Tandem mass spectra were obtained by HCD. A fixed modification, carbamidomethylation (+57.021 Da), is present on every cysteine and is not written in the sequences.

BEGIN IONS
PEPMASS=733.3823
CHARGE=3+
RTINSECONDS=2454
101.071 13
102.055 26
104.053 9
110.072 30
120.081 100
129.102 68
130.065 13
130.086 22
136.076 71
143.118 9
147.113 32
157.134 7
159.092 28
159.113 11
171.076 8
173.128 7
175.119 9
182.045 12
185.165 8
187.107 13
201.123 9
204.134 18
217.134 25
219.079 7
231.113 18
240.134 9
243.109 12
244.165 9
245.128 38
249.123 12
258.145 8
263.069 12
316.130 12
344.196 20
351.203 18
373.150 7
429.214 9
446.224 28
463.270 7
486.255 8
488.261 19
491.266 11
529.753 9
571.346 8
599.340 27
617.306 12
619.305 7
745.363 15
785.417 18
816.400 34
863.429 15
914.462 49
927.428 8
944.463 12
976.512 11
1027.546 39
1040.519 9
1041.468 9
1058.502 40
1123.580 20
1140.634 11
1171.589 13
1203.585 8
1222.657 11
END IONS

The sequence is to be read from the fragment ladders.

Precursor record: m/z 733.3823 | charge 3+ | neutral mass 2197.125 Da.

From the C-terminus, the y series, with water plus one proton (19.018) as its origin:
y1 147.113: +128.095 = K
y2 204.134: +57.021 = G
y3 351.203: +147.069 = F
y4 488.261: +137.058 = H
y5 617.306: +129.045 = E
y6 745.363: +128.057 = Q
y7 816.400: +71.037 = A
y8 944.463: +128.063 = Q
y9 1058.502: +114.039 = N
y10 1171.589: +113.087 = L/I
Final y -> MH+: 1026.54 = an unread stretch

The b ions, taken from the N-terminus, build up from a proton (1.007):
b2 258.145: +257.138 = a gap (could be E + K, or R + T, in either order)
b4 486.255: +228.110 = a gap (could be D + L/I, or E + V, or M + P, in either order)
b5 599.340: +113.085 = L/I
b6 785.417: +186.077 = W
b7 914.462: +129.045 = E
b8 1027.546: +113.084 = L/I
b9 1140.634: +113.088 = L/I

Together the steps give {257.138}{228.110}LWELLNQAQEHFGK, with each open stretch written as its mass. L stands for leucine or isoleucine, which have the same mass.

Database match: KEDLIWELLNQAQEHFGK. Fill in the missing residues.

The gap of 257.138 is KE, calculated 257.138.
The gap of 228.110 is DL, calculated 228.111.
Its calculated mass is 2197.117 Da, and the precursor gives 2197.125.

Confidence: 99%
Fragment annotation: 120.081 = imm F; 129.102 = y1-H2O; 914.462 = b7; 1058.502 = y9; 1027.546 = b8; 816.400 = y7; 147.113 = y1; 110.072 = imm H; 159.092 = imm W; 599.340 = b5; 102.055 = imm E; 130.086 = y1-NH3; 488.261 = y4; 785.417 = b6; 351.203 = y3; 204.134 = y2; 745.363 = y6; 101.071 = imm Q; 1171.589 = y10; 187.107 = y2-NH3; 944.463 = y8; 243.109 = internal NQ; 617.306 = y5; 316.130 = internal WE; 1140.634 = b9; 1041.468 = y9-NH3; 240.134 = b2-H2O; 429.214 = internal IWE; 529.753 = y9^2; 927.428 = y8-NH3; 571.346 = a5; 258.145 = b2; 486.255 = b4